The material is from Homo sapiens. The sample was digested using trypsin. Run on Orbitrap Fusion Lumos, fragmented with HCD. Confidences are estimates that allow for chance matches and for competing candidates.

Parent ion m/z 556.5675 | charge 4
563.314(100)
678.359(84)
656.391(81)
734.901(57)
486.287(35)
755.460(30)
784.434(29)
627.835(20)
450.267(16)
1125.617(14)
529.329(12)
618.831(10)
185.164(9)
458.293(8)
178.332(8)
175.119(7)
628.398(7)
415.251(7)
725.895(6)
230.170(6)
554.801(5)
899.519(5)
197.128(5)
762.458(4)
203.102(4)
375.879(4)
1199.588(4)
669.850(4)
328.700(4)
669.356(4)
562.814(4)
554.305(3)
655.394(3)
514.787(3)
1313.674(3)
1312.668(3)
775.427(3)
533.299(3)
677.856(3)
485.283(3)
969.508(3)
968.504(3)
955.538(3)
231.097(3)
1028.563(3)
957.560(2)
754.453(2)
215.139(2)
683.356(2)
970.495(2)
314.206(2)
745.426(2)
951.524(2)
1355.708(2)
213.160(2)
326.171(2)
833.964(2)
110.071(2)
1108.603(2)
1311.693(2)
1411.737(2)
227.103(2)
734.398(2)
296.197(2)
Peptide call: [+229.1629]-AGGAAVVITEPEHTK[+229.1629]ER
Confidence: 99%
Mods: a TMT 6/10/11-plex tag on the N-terminus and a TMT 6/10/11-plex tag on K15; Error: -0.7 ppm; Bond coverage: 12 of 16; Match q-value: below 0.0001; Protein: Protein RCC2 (RCC2, Q9P258); Location: 78-94; Neutral mass: 2222.241 Da
Peak assignments:
ion	m/z
immonium H	110.071
y1	175.119
internal VI-CO	185.164
internal IT-H2O	197.128
internal TE-CO	203.102
internal VI	213.160
internal IT	215.139
internal EP	227.103
tag ion	230.170
internal TE	231.097
internal VIT-H2O	296.197
internal VIT	314.206
y7+++	375.879
b3	415.251
y5++	450.267
a4	458.293
b4	486.287
y6++	514.787
y7-H2O++	554.305
y7-NH3++	554.801
y7++	563.314
y8-H2O++	618.831
y8++	627.835
a6	628.398
b6	656.391
y9-H2O++	669.356
y9-NH3++	669.850
y9++	678.359
y10-H2O++	725.895
y10++	734.901
b7	755.460
y4	762.458
y11-H2O++	775.427
y11++	784.434
y12++	833.964
y5	899.519
y6	1028.563
y7-NH3	1108.603
y7	1125.617
y9	1355.708